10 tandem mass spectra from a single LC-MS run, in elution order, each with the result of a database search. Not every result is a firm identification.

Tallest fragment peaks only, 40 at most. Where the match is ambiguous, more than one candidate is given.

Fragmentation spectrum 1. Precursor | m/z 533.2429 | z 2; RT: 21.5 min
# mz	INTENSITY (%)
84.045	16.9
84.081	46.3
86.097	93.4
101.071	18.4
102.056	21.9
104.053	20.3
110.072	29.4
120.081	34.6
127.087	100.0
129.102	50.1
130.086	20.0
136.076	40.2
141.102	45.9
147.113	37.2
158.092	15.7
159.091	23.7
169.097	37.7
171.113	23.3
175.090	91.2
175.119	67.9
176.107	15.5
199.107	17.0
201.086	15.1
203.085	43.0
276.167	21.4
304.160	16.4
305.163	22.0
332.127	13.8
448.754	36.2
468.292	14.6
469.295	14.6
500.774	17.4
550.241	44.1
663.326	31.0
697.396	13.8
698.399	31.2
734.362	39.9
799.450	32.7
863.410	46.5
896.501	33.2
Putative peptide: AMEALTC(+57.02)NR [0.99]
Ion assignments: 175.119 -> y1 +R | 550.241 -> y4 +TC(+57.02)N | 663.326 -> y5 +L | 734.362 -> y6 +A | 863.410 -> y7 +E | 203.085 -> b2 +AM | 332.127 -> b3 +E | 158.092 -> y1-NH3 | 175.090 -> a2 | 84.045 -> imm. E-H2O | 86.097 -> imm. L/I | 102.056 -> imm. E | 104.053 -> imm. M

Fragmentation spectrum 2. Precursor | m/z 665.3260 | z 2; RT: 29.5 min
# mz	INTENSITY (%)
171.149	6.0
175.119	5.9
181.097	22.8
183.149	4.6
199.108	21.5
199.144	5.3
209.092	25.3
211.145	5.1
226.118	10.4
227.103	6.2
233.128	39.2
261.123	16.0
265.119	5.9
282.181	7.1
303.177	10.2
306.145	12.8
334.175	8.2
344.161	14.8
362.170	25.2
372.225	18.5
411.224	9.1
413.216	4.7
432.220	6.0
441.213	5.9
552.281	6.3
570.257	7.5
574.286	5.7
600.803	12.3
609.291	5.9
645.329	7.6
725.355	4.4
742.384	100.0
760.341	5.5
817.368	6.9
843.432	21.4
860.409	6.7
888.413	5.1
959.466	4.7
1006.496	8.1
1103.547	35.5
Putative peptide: EPPYTPNVEQR [0.99]
Ion assignments: 175.119 -> y1 +R | 303.177 -> y2 +Q | 432.220 -> y3 +E | 645.329 -> y5 +NV | 742.384 -> y6 +P | 843.432 -> y7 +T | 1006.496 -> y8 +Y | 1103.547 -> y9 +P | 552.281 -> y9(2+) | 600.803 -> y10(2+) +P | 227.103 -> b2 +EP | 725.355 -> y6-NH3 | 413.216 -> y7-H2O(2+) | 209.092 -> b2-H2O | 306.145 -> b3-H2O | 570.257 -> b5-H2O | 199.108 -> a2 | 233.128 -> int(PY-CO) | 261.123 -> int(PY) | 265.119 -> int(YT) | 344.161 -> int(PYT-H2O) | 362.170 -> int(PYT)

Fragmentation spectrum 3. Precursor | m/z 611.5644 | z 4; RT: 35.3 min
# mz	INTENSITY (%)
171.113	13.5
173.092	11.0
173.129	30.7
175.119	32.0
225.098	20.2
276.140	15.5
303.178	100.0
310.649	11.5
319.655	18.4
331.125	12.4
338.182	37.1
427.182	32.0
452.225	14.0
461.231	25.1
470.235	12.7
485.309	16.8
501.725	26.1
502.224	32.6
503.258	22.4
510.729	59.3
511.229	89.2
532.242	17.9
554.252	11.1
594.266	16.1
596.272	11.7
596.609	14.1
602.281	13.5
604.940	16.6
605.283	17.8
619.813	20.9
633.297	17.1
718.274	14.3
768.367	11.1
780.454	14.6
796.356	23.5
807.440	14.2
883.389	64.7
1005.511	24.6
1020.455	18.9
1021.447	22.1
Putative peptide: RAEGHSVTTIEGLSPDGNHPLQK [0.90]
Ion assignments: 485.309 -> y4 | 1005.511 -> y9 | 503.258 -> y9(2+) | 276.140 -> b5(2+) | 319.655 -> b6(2+) +S | 470.235 -> b9(2+) +VTT | 619.813 -> b12(2+) +IEG | 303.178 -> y5-NH3(2+) | 310.649 -> b6-H2O(2+) | 461.231 -> b9-H2O(2+)

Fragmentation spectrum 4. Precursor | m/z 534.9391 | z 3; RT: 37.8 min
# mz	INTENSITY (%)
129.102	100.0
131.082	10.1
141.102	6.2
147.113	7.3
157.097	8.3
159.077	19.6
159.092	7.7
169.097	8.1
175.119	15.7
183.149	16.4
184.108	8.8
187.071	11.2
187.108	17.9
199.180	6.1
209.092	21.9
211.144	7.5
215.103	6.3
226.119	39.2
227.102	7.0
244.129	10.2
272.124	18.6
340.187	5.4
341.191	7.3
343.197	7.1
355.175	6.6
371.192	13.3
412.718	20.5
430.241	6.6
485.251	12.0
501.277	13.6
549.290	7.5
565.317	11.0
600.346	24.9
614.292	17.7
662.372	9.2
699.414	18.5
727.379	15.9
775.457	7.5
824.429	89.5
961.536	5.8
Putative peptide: TGEGEPAWILHAHGK [0.99]
Ion assignments: 147.113 -> y1 +K | 341.191 -> y3 +HG | 549.290 -> y5 +HA | 662.372 -> y6 +L | 775.457 -> y7 +I | 961.536 -> y8 +W | 565.317 -> y10(2+) +PA | 159.077 -> b2 +TG | 129.102 -> y1-H2O | 187.108 -> y2-NH3 | 131.082 -> a2 | 159.092 -> imm. W

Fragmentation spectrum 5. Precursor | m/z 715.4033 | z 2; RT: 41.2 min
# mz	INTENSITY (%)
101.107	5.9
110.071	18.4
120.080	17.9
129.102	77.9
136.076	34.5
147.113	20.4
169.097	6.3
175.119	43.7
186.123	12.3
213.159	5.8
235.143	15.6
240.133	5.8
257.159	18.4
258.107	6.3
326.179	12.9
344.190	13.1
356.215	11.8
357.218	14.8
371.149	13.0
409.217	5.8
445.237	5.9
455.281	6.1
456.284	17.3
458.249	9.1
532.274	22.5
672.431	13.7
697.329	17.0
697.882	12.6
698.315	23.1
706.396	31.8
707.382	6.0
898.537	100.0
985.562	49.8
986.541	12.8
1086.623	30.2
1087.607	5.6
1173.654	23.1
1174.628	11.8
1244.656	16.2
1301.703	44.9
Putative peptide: KGASTSPEALTLVR [0.99]
Ion assignments: 175.119 -> y1 +R | 672.431 -> y6 | 898.537 -> y8 +PE | 985.562 -> y9 +S | 1086.623 -> y10 +T | 1173.654 -> y11 +S | 1301.703 -> y13 +GA | 186.123 -> b2 +KG | 257.159 -> b3 +A | 344.190 -> b4 +S | 445.237 -> b5 +T | 532.274 -> b6 +S | 169.097 -> b2-NH3 | 240.133 -> b3-NH3 | 326.179 -> b4-H2O | 101.107 -> a1 | 706.396 -> precursor-H2O(2+) | 213.159 -> int(LV)

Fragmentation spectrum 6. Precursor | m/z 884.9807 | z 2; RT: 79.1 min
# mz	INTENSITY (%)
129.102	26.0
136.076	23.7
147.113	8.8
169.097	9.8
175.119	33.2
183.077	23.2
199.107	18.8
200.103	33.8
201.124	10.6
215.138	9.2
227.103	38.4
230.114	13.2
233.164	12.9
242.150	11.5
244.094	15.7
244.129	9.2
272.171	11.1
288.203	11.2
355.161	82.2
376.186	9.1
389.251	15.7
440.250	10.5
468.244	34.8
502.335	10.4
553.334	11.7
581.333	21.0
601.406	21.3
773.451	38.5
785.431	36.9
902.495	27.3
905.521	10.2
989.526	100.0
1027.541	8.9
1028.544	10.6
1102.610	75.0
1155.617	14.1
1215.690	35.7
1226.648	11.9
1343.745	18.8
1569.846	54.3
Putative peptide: AQPEQLLSEGDVLTIR [0.90]
Ion assignments: 175.119 -> y1 +R | 288.203 -> y2 +I | 389.251 -> y3 +T | 502.335 -> y4 +L | 601.406 -> y5 +V | 773.451 -> y7 +GD | 902.495 -> y8 +E | 989.526 -> y9 +S | 1102.610 -> y10 +L | 1215.690 -> y11 +L | 1343.745 -> y12 +Q | 1569.846 -> y14 +PE | 785.431 -> y14(2+) | 200.103 -> b2 +AQ | 183.077 -> b2-NH3 | 199.107 -> int(PE-CO) | 201.124 -> int(LS) | 215.138 -> int(LT) | 227.103 -> int(PE) | 242.150 -> int(QL) | 355.161 -> int(QPE) | 468.244 -> int(PEQL) | 581.333 -> int(PEQLL)

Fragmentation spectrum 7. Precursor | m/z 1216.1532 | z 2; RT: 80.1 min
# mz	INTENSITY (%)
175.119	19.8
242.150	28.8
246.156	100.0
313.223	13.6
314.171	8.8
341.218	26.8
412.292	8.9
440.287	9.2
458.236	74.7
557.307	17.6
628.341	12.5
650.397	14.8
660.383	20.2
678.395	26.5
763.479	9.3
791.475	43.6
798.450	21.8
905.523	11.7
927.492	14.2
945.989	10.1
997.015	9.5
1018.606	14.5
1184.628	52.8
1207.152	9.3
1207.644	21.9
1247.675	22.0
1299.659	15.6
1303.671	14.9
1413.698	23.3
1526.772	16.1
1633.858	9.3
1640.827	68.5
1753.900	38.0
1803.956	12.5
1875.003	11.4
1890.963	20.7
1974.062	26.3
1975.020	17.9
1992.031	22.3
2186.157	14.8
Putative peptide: GLAVVTHINLNDGTVEGLAVPDAR [0.99]
Ion assignments: 175.119 -> y1 +R | 246.156 -> y2 +A | 458.236 -> y4 +PD | 557.307 -> y5 +V | 628.341 -> y6 +A | 798.450 -> y8 +GL | 927.492 -> y9 +E | 1184.628 -> y12 +GTV | 1299.659 -> y13 +D | 1413.698 -> y14 +N | 1526.772 -> y15 +L | 1640.827 -> y16 +N | 1753.900 -> y17 +I | 1890.963 -> y18 +H | 945.989 -> y18(2+) | 1992.031 -> y19 +T | 242.150 -> b3 +GLA | 341.218 -> b4 +V | 440.287 -> b5 +V | 678.395 -> b7 +TH | 791.475 -> b8 +I | 905.523 -> b9 +N | 1018.606 -> b10 +L | 1247.675 -> b12 +ND | 1633.858 -> b16 | 1803.956 -> b18 +GL | 1875.003 -> b19 +A | 1974.062 -> b20 +V | 2186.157 -> b22 +PD | 660.383 -> b7-H2O | 313.223 -> a4 | 412.292 -> a5 | 650.397 -> a7 | 763.479 -> a8 | 1207.152 -> precursor-H2O(2+) | 1207.644 -> precursor-NH3(2+)

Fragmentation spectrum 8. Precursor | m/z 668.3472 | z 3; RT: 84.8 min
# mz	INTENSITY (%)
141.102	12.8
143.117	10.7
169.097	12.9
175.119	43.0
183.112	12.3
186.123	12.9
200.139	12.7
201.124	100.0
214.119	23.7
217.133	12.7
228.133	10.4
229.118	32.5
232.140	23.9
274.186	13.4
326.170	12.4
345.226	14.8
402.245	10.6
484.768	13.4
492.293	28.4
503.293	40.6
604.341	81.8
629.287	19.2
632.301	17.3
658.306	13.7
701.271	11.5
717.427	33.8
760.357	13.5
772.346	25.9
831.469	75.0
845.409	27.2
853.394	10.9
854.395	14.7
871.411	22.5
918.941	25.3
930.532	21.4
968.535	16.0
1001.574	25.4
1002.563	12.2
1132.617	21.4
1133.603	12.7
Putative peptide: DLTDNVNVMAVNLTTQVR [0.99]
Ion assignments: 175.119 -> y1 +R | 274.186 -> y2 +V | 402.245 -> y3 +Q | 503.293 -> y4 +T | 604.341 -> y5 +T | 717.427 -> y6 +L | 831.469 -> y7 +N | 930.532 -> y8 +V | 1001.574 -> y9 +A | 1132.617 -> y10 +M | 229.118 -> b2 +DL | 658.306 -> b6 | 772.346 -> b7 +N | 871.411 -> b8 +V | 854.395 -> b8-NH3 | 201.124 -> a2 | 186.123 -> int(NV-CO) | 200.139 -> int(NL-CO) | 214.119 -> int(NV) | 228.133 -> int(NL)

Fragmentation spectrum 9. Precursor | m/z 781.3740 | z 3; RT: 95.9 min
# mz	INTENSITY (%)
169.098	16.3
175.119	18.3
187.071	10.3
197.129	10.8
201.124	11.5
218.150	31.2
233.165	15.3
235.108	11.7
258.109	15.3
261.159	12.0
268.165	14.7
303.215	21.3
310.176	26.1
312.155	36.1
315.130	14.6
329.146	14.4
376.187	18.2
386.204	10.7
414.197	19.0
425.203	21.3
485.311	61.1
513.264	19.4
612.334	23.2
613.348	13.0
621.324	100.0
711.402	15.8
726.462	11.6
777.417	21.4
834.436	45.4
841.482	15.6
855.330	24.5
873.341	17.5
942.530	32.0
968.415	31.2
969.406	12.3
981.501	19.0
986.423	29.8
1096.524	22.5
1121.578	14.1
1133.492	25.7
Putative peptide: MDTHDTATLFLDFGGVPVDYK [0.99]
Ion assignments: 310.176 -> y2 +YK | 425.203 -> y3 +D | 621.324 -> y5 +PV | 777.417 -> y7 +GV | 834.436 -> y8 +G | 981.501 -> y9 +F | 1096.524 -> y10 +D | 873.341 -> b8 | 986.423 -> b9 +L | 1133.492 -> b10 +F | 855.330 -> b8-H2O | 968.415 -> b9-H2O | 197.129 -> int(VP) | 233.165 -> int(LF-CO) | 261.159 -> int(LF) | 312.155 -> int(PVD) | 376.187 -> int(FLD)
Further peaks fit a co-eluting peptide: AGADVVVVLADEC(+57.02)VTDLQPAVAK (3+, m/z 780.74): 218.150 -> y2 | 315.130 -> b4 | 414.197 -> b5 | 485.311 -> y5 | 513.264 -> b6 | 612.334 -> b7 | 711.402 -> b8 | 841.482 -> y8 | 942.530 -> y9

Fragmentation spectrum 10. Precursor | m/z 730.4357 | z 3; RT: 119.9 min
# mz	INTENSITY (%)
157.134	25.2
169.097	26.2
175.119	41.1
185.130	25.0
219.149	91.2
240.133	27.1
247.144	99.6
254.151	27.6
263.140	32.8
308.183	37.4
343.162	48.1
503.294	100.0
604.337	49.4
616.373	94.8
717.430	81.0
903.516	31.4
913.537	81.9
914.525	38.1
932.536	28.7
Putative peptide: FVLVTALISATAATLLTGVATR [0.60]
Ion assignments: 175.119 -> y1 +R | 503.294 -> y5 | 604.337 -> y6 +T | 717.430 -> y7 +L | 247.144 -> b2 +FV | 913.537 -> y9-H2O | 914.525 -> y9-NH3 | 219.149 -> a2 | 157.134 -> int(AL-CO) | 185.130 -> int(AL)

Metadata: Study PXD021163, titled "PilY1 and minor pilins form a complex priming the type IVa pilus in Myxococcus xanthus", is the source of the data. Species sampled: Myxococcus xanthus DK 1622. Sample details: strain: DK1622 derivative. Peptides were generated by digestion with trypsin. These spectra were measured on Q Exactive.